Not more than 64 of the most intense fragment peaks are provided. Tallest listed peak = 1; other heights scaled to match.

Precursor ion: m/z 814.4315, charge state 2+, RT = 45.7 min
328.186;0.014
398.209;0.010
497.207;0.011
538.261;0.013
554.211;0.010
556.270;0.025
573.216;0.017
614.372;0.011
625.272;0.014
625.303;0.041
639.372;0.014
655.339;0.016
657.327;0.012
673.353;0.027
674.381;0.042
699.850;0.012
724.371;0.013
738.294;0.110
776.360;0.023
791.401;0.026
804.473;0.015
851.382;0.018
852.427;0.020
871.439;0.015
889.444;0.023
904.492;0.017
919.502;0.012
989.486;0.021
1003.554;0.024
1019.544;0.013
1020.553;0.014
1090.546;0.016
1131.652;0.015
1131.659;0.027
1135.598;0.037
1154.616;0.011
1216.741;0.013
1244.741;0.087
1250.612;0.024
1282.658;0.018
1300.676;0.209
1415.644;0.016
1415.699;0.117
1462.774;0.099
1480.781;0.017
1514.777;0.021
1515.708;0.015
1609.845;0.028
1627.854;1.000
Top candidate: LVDPLTHQVKICDF
Match confidence: 50%
Could also be: LVDPLTHQVKLCDF (50%)
Leucine and isoleucine cannot be told apart here.
Explained peaks under the best match: parent at 1627.854 | y11 at 1300.676 | y12 at 1415.699 | b13 at 1462.774 | b11 at 1244.741 | b12++ at 674.381 | y5 at 625.303 | b9 at 1003.554 | y8 at 989.486 | y13 at 1514.777 | y7 at 852.427 | y11-H2O at 1282.658 | b8 at 904.492 | y9 at 1090.546 | b10 at 1131.652 | b3 at 328.186 | b6 at 639.372 | y6 at 724.371 | a11 at 1216.741 | y12-NH3++ at 699.850 | y4 at 497.207

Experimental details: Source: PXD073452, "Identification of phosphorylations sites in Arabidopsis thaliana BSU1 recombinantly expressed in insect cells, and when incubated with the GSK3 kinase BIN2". Sample source (organism): Arabidopsis thaliana. The peptides come from proteins digested with chymotrypsin.